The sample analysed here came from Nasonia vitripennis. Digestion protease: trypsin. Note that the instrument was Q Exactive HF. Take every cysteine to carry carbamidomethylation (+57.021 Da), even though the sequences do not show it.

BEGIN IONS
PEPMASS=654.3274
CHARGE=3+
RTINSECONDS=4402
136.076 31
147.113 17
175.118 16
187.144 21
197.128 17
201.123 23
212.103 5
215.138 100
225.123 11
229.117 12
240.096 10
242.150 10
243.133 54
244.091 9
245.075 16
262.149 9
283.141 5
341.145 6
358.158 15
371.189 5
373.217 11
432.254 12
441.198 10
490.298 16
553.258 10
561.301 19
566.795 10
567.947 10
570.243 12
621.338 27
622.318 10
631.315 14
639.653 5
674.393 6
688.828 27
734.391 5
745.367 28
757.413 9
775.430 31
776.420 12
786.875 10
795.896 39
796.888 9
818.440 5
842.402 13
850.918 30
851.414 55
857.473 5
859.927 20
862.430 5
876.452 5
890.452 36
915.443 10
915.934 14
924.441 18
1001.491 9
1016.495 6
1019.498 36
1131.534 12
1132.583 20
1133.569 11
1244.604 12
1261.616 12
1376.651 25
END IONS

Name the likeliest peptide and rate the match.
- LEQTLDELEDTLEREK [near certain]

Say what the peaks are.
147.113 is y1 | 432.254 is y3 | 561.301 is y4 | 775.430 is y6 | 890.452 is y7 | 1019.498 is y8 | 1132.583 is y9 | 566.795 is y9²⁺ | 1261.616 is y10 | 631.315 is y10²⁺ | 1376.651 is y11 | 688.828 is y11²⁺ | 745.367 is y12²⁺ | 795.896 is y13²⁺ | 859.927 is y14²⁺ | 924.441 is y15²⁺ | 243.133 is b2 | 371.189 is b3 | 757.413 is y6-H2O | 1001.491 is y8-H2O | 1244.604 is y10-NH3 | 622.318 is y10-H2O²⁺ | 850.918 is y14-H2O²⁺ | 851.414 is y14-NH3²⁺ | 915.443 is y15-H2O²⁺ | 915.934 is y15-NH3²⁺ | 225.123 is b2-H2O | 215.138 is a2 | 201.123 is internal-LD-CO | 229.117 is internal-LD | 245.075 is internal-DE | 358.158 is internal-LDE

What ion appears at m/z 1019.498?
m/z 1019.498 corresponds to y8, i.e. the last 8 residues (EDTLEREK), charge 1+.

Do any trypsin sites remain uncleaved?
1 found, after R14.

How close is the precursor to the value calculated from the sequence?
Calculated m/z: 654.3285; error: -1.7 ppm.